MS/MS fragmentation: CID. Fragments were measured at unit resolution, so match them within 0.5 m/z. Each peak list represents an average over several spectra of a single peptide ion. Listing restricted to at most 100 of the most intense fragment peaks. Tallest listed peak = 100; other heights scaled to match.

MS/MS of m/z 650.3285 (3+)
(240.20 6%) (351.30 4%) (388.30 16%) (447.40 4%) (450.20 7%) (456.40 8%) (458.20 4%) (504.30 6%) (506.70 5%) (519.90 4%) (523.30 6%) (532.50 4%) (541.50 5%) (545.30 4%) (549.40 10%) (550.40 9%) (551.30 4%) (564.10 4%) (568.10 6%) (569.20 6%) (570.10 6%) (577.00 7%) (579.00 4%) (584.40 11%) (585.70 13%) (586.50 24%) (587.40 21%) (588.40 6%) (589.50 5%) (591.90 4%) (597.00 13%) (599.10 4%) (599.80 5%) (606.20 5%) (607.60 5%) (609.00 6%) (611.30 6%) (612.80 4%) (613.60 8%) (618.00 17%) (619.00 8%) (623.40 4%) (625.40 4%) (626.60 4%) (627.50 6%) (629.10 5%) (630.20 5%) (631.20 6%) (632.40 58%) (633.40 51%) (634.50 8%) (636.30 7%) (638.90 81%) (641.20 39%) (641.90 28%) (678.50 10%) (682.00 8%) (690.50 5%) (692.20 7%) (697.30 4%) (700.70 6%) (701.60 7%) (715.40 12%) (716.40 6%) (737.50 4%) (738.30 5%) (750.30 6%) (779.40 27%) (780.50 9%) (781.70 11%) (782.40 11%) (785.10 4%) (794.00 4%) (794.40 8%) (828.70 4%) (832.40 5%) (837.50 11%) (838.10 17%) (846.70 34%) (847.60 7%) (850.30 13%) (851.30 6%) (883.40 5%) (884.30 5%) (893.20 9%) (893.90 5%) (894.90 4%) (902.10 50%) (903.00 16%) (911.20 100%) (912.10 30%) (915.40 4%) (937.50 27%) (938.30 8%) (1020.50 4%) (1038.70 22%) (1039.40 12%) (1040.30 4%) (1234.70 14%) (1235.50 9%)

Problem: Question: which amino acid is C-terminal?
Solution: K, that is, lysine.

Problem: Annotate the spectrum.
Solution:
  450.20 y4
  549.40 y5 +V
  678.50 y6 +E
  779.40 y7 +T
  850.30 y8 +A
  937.50 y9 +S
  1038.70 y10 +T
  519.90 y10²⁺
  1234.70 y12 +PV
  618.00 y12²⁺
  682.00 y13²⁺ +K
  846.70 y16²⁺ +EAE
  911.20 y17²⁺ +E
  458.20 b4
  715.40 b6 +EK
  456.40 b8²⁺ +PV
  585.70 b11²⁺ +TSA
  794.00 b15²⁺
  902.10 b17²⁺ +SE
  832.40 y8-H2O
  240.20 b2-H2O
  893.20 b17-H2O²⁺
  837.50 b16²⁺ or y16-H2O²⁺
  716.40 b6 13C
  780.50 y7 13C
  851.30 y8 13C
  1235.50 y12 13C

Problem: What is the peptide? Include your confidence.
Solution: KEEAEKPVTSATEVSSEK
Estimated confidence: 0.99
Runners-up: n/a

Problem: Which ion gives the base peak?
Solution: Peak at m/z 911.20, assigned y17²⁺: the last 17 residues (EEAEKPVTSATEVSSEK), charge 2+.

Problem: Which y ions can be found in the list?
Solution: y4, y5, y6, y7, y8, y9, y10, y12, y13, y16 and y17.

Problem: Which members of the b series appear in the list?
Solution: b4, b6, b8, b11, b15 and b17.